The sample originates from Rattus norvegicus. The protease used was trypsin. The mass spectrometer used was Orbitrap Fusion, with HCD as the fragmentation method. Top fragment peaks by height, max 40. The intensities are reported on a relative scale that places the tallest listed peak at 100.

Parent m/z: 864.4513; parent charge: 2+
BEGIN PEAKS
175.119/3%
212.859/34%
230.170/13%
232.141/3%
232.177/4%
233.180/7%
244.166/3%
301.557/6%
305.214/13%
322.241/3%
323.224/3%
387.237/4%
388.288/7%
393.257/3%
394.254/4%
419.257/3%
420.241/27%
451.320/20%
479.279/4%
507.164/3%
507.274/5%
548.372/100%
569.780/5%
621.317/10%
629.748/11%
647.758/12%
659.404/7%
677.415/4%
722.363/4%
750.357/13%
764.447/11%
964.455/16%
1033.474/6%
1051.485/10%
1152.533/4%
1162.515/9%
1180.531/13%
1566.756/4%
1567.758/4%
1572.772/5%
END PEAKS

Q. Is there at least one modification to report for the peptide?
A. Yes. On the peptide: a TMTpro tag on the N-terminus and a TMTpro tag on K10.

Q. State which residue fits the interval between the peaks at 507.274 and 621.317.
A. Difference 114.043, in line with asparagine (N) (residue mass 114.043).

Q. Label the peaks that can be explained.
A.
- 451.320: y1
- 548.372: y2
- 677.415: y3
- 764.447: y4
- 420.241: b1
- 507.274: b2
- 621.317: b3
- 750.357: b4
- 964.455: b6
- 1051.485: b7
- 1180.531: b8
- 659.404: y3-H2O
- 1033.474: b7-H2O
- 1162.515: b8-H2O
- 479.279: a2
- 722.363: a4
- 1152.533: a8
- 305.214: tag ion

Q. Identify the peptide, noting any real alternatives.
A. [TMTpro]-DSNEDVSEPK[TMTpro]
Confidence in the match: almost certain